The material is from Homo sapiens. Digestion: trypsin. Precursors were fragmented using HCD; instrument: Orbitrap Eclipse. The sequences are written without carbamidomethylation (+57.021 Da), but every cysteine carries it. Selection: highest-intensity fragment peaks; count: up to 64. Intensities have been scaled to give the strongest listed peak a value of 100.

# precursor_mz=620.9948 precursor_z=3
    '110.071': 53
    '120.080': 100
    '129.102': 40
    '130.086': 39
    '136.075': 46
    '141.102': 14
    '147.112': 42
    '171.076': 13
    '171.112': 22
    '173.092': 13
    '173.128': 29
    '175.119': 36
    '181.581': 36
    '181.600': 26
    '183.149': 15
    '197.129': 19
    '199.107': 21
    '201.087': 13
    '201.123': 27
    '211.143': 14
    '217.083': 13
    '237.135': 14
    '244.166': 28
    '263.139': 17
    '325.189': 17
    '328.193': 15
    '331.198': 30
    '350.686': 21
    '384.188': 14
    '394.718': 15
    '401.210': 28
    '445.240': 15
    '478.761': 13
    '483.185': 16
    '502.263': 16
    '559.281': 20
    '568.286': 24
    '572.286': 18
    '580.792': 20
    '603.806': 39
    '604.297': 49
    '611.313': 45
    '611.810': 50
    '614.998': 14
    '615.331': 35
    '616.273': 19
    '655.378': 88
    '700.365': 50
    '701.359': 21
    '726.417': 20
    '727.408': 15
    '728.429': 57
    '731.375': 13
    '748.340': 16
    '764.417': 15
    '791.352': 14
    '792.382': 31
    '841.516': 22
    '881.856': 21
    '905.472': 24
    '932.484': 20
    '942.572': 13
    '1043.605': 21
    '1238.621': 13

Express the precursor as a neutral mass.
Using (m/z − 1.00728) × 3, the mass is 1859.963 Da.

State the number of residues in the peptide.
The peptide has 17 residues.

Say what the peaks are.
  147.112 y1 +K
  331.198 y3 +PS
  445.240 y4 +N
  655.378 y6 +PL
  328.193 y6++
  726.417 y7 +A
  478.761 y9++ +TE
  217.083 b2 +SE
  483.185 b4 +EH
  792.382 b7 +PVL
  905.472 b8 +L
  568.286 b10++ +TE
  603.806 b11++ +A
  129.102 y1-H2O
  130.086 y1-NH3
  559.281 b10-H2O++
  614.998 p-H2O+++
  325.189 internal-PLN
  110.071 Imm-H

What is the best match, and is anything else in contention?
  SEEHPVLLTEAPLNPSK, probability 0.99